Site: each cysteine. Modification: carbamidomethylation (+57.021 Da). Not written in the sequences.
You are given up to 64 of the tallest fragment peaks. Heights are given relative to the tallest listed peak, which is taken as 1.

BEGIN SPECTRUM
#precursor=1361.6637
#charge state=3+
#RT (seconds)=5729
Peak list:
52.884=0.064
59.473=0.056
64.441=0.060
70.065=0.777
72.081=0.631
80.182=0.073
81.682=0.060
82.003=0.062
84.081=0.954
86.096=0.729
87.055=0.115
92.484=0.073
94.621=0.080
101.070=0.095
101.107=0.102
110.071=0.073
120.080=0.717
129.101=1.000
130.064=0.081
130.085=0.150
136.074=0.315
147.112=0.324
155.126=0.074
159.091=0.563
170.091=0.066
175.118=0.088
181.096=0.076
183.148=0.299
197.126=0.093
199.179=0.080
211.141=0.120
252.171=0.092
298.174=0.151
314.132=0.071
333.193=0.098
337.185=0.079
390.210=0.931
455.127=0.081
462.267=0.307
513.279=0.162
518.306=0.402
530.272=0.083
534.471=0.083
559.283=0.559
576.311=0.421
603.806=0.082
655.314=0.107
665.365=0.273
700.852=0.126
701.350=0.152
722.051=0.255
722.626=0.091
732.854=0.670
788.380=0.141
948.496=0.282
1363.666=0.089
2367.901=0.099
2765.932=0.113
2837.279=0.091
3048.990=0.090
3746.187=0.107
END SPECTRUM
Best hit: KIGYNPDTVAFVPISGWNGDNMLEPSANM(+15.99)PWFKGWK (fairly confident, 90%)
Modified residues: oxidation on M29
Formula: C189H272N46O52S2
Share of listed intensity explained: 82%
Observed mass: 4081.969 Da
Order taken from the database: K1-Y4, T8-A10, V12-E24, P25-M29, P30-W31
Peak identities:
y1-H2O 129.101
imm K-NH3 84.081
y3 390.210
imm P 70.065
imm L/I 86.096
imm F 120.080
y12++ 732.854
imm V 72.081
imm W 159.091
b5-NH3 559.283
b5 576.311
y4 518.306
y1 147.112
imm Y 136.074
b4 462.267
internal PI-CO 183.148
y7 948.496
y5 665.365
y12-CH4SO++ M+1 701.350
internal PIS 298.174
y1-NH3 130.085
b7 788.380
y12-CH4SO++ 700.852
internal PI 211.141
imm N 87.055
internal PISGWN 655.314
a1 101.107
y2 333.193
internal VP 197.126
b10++ 530.272
b11++ 603.806
b6++ 337.185
internal PDT 314.132

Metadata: Organism: Homo sapiens. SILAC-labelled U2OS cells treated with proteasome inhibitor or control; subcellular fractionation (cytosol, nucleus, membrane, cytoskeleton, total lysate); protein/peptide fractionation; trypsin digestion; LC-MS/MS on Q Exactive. Sample conditions: strain: U2OS; material: cells; method: SILAC labelling, Q Exactive. Protein cleavage by trypsin. The method of fragmentation was HCD.